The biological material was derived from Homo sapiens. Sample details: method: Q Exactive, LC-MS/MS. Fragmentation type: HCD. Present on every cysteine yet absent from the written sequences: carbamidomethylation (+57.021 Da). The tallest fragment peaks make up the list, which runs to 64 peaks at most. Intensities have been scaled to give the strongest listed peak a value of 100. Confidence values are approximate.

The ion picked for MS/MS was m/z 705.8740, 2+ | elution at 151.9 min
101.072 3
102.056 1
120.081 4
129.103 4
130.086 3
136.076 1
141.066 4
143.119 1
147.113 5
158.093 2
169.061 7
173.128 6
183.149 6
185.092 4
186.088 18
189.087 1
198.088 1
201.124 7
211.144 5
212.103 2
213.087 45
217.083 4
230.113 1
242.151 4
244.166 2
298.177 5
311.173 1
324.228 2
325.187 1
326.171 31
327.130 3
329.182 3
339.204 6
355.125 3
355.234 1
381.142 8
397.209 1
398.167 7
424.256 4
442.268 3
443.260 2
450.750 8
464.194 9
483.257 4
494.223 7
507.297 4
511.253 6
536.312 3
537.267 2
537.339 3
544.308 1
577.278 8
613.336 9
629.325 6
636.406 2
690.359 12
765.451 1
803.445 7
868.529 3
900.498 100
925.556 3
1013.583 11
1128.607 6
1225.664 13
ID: ANPDLPILIREC
Assignment confidence: confident
Modifications: only the fixed ones
Chemical formula: C61H103N17O19S
Monoisotopic mass: 1409.7337 Da
Source protein: NADH dehydrogenase [ubiquinone] 1 alpha subcomplex subunit 2 (NDUFA2, O43678)
Residues: 47-58
Measured neutral mass: 1409.733 Da
Marked peaks:
- 464.194: y3 +REC
- 577.278: y4 +I
- 690.359: y5 +L
- 803.445: y6 +I
- 900.498: y7 +P
- 450.750: y7 2+
- 1013.583: y8 +L
- 507.297: y8 2+
- 1128.607: y9 +D
- 1225.664: y10 +P
- 613.336: y10 2+
- 186.088: b2 +AN
- 398.167: b4 +PD
- 511.253: b5 +L
- 169.061: b2-NH3
- 381.142: b4-NH3
- 494.223: b5-NH3
- 158.093: a2
- 483.257: a5
- 183.149: int(LP-CO)
- 185.092: int(PD-CO)
- 211.144: int(LP)
- 212.103: int(NP)
- 213.087: int(PD)
- 324.228: int(LPI)
- 326.171: int(PDL)
- 327.130: int(NPD)
- 536.312: int(PDLPI)
- 102.056: Imm-E